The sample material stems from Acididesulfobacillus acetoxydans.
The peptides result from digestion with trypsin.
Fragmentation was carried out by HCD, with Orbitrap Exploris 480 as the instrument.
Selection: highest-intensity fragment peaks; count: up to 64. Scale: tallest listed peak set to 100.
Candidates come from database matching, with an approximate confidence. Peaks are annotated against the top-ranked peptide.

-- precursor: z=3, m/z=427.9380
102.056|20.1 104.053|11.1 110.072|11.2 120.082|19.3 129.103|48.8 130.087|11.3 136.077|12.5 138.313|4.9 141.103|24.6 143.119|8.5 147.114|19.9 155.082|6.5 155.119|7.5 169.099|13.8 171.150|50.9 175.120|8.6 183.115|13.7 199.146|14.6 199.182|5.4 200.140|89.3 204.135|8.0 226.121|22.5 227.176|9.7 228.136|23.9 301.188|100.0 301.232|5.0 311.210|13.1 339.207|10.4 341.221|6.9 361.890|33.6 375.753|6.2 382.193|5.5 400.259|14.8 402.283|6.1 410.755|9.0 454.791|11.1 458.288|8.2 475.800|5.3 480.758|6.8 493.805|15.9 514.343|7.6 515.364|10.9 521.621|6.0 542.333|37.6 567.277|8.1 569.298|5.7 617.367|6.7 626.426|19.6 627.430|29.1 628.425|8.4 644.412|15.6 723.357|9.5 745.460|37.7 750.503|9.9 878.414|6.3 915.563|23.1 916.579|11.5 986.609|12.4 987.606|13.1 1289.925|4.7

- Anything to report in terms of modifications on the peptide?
  No, there is none to report.

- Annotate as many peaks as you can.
  * 147.11 = y1
* 402.28 = y3
* 515.36 = y4
* 644.41 = y5
* 745.46 = y6
* 915.56 = y8
* 458.29 = y8++
* 986.61 = y9
* 493.81 = y9++
* 542.33 = y10++
* 361.89 = y10+++
* 199.15 = b2
* 129.10 = y1-H2O
* 130.09 = y1-NH3
* 171.15 = a2
* 226.12 = int(PAG)
* 339.21 = int(PAGI)
* 569.30 = int(PAGITE)
* 102.06 = Imm-E
* 987.61 = y9 iso1

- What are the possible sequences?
  VVPAGITEIVRK [99%]